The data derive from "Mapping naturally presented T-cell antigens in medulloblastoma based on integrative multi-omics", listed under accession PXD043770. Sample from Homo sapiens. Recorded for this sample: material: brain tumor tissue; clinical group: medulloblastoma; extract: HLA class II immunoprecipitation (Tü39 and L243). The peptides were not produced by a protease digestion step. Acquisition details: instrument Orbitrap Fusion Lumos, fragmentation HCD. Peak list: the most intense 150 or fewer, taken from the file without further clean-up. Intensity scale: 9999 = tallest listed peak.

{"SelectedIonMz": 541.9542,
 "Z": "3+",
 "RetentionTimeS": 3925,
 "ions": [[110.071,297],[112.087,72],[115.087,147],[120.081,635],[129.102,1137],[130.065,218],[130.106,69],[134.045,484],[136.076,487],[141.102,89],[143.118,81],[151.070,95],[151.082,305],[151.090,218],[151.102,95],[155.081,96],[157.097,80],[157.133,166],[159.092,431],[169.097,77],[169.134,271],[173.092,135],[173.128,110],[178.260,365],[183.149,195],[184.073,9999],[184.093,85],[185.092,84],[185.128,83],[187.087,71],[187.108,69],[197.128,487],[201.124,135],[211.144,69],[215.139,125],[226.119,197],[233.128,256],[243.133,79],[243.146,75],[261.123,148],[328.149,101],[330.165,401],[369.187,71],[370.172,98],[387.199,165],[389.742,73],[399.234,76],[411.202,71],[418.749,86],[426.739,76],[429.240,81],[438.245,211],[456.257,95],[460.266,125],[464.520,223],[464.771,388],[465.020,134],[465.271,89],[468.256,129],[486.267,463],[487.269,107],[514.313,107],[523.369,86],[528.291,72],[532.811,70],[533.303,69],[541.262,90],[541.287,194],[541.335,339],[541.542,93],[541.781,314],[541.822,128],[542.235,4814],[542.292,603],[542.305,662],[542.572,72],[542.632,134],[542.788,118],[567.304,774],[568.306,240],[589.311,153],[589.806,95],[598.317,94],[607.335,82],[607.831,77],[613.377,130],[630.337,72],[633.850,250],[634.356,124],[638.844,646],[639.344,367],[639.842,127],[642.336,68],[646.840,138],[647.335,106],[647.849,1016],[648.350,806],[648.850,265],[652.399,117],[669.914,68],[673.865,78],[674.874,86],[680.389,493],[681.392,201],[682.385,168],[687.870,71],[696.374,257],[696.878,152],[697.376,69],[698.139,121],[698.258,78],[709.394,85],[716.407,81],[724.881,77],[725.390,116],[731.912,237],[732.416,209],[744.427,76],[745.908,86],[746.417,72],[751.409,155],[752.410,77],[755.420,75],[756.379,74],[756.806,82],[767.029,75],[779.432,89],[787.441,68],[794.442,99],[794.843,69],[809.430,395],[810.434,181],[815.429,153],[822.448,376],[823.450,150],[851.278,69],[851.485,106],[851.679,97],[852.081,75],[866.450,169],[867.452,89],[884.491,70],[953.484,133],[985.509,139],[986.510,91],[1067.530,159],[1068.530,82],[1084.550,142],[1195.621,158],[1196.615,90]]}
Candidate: (-17.03)-QIWRIEGSNKVPVD
Conf.: confident, 99%
Molecular formula: C73H114N20O22 | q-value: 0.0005 | Source protein: Gelsolin (GSN, P06396) | Observed mass: 1622.841 Da | Order not fixed by the main ion series: Q1-W3
Fragment annotation: 647.849 b11²⁺ | 648.350 b11²⁺ 13C | 567.304 b4 | 638.844 b11-H2O²⁺ | 680.389 b5 | 197.128 a2 | 134.045 y1 | 159.092 imm(W) | 330.165 y3 | 809.430 b6 | 639.344 b11-H2O²⁺ 13C | 648.850 b11²⁺ 13C2 | 696.374 b12²⁺ | 568.306 b4 13C | 681.392 b5 13C | 810.434 b6 13C | 866.450 b7 | 387.199 int GSNK | 1067.530 b9 | 1195.621 b10 | 589.311 b10-H2O²⁺ | 815.429 y8 | 696.878 b12²⁺ 13C | 953.484 b8 | 639.842 b11-H2O²⁺ 13C2 | 456.257 int RIEG | 598.317 b10²⁺ | 1196.615 b10 13C | 867.452 b7 13C | 745.908 b13²⁺ | 607.335 y11²⁺ | 1068.530 b9 13C | 399.234 int RIE | 112.087 imm(R-NH3) | 411.202 b3 | 697.376 b12²⁺ 13C2